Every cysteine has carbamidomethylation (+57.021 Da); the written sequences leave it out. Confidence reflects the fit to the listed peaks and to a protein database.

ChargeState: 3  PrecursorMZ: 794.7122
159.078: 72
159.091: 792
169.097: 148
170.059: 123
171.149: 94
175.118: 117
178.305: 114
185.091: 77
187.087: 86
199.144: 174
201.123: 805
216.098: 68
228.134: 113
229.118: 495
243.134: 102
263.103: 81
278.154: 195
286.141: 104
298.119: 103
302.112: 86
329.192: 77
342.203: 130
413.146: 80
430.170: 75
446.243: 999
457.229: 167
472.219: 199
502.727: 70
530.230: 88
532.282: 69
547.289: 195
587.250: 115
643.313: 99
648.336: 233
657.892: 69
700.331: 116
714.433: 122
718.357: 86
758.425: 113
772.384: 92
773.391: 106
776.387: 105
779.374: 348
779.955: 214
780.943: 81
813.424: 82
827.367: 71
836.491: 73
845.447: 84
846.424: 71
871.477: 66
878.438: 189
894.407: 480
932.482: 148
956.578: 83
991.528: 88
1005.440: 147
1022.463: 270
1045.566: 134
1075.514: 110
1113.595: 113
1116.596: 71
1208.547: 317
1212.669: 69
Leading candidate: unassigned

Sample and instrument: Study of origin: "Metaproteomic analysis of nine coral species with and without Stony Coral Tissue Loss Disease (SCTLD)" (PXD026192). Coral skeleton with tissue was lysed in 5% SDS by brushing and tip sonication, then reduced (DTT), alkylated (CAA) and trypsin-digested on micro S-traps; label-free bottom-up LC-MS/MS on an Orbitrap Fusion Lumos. Proteolysis: trypsin. Measurements were performed with Orbitrap Fusion Lumos as the instrument.